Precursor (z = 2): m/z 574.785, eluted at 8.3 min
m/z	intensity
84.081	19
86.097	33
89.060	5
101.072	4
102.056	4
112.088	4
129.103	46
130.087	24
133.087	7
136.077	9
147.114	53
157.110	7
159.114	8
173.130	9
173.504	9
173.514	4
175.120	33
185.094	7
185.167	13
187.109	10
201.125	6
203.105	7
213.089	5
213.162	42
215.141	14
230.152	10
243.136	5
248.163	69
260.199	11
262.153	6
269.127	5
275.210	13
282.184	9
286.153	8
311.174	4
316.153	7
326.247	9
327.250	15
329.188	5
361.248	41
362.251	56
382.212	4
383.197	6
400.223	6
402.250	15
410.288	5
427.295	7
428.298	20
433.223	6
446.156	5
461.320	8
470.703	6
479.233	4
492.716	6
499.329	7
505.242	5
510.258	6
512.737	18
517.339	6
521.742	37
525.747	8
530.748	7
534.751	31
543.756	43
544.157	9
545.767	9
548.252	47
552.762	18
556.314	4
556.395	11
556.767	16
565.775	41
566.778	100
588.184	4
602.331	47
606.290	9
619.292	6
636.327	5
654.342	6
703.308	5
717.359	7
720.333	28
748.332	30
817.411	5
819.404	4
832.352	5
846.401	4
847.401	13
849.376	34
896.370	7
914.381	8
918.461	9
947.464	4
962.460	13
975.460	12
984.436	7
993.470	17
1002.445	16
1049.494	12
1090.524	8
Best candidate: VSIENTNESR
Chance of being right: 0.99
Elemental formula: C45H77N15O20 | Backbone bonds with an ion: 8 of 9 | Source protein: UPF0587 protein YCR090C (YCR090C, P25654) | Measured neutral mass: 1147.555 Da
Marked peaks: y1+ (175.120) | y2+ (262.153) | y4+ (505.242) | y5+ (606.290) | y6+ (720.333) | y7+ (849.376) | y8+ (962.460) | y9+ (1049.494) | b2+ (187.109) | y1-H2O+ (157.110) | y6-NH3+ (703.308) | y7-NH3+ (832.352) | b3-H2O+ (282.184) | a2+ (159.114) | precursor-H2O++ (565.775) | immonium L/I (86.097) | immonium E (102.056) | immonium R-NH3 (112.088)

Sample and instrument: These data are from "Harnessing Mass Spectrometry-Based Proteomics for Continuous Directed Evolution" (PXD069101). The sample is from Saccharomyces cerevisiae. Sample conditions: method: nano C18 LC, Orbitrap Fusion DDA, label-free. Proteins were proteolysed with trypsin. The peptide ions were fragmented by HCD.